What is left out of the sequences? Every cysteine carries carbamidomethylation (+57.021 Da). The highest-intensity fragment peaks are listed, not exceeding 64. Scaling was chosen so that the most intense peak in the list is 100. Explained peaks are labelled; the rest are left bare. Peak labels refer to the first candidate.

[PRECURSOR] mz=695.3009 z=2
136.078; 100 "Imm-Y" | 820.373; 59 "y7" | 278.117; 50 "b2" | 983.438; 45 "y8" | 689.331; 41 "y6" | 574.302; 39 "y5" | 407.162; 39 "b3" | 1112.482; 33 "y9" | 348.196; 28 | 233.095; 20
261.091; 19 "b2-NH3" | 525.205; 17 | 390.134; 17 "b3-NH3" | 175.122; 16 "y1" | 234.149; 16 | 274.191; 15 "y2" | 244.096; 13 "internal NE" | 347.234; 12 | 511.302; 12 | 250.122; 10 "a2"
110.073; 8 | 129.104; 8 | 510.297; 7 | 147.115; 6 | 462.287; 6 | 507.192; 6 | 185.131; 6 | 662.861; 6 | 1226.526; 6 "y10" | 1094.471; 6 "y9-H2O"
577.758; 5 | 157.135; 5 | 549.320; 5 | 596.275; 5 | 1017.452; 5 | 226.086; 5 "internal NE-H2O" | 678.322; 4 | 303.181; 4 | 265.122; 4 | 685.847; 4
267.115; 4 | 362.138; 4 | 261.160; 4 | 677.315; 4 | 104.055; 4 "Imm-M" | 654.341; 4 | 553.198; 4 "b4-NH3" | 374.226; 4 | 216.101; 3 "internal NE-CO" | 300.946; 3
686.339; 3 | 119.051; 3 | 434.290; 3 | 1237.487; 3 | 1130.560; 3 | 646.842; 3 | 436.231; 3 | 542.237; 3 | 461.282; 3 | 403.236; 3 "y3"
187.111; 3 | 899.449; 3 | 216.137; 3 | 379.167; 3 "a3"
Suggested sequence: YNEYMDGNEVR
Chance of being right: 99%
Chemical formula: C58H84N16O22S | Theoretical neutral mass: 1388.5667 Da | Precursor mass error: +14.8 ppm | Matched intensity: 67% | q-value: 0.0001 | Neutral mass: 1388.587 Da

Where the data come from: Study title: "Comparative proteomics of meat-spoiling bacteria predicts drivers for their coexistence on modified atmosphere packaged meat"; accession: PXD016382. The sample: material: bacterial cells; medium: meat simulation medium; time: exponential growth phase. Enzyme used for proteolysis: trypsin. Spectra from Q Exactive HF-X, fragmentation method HCD.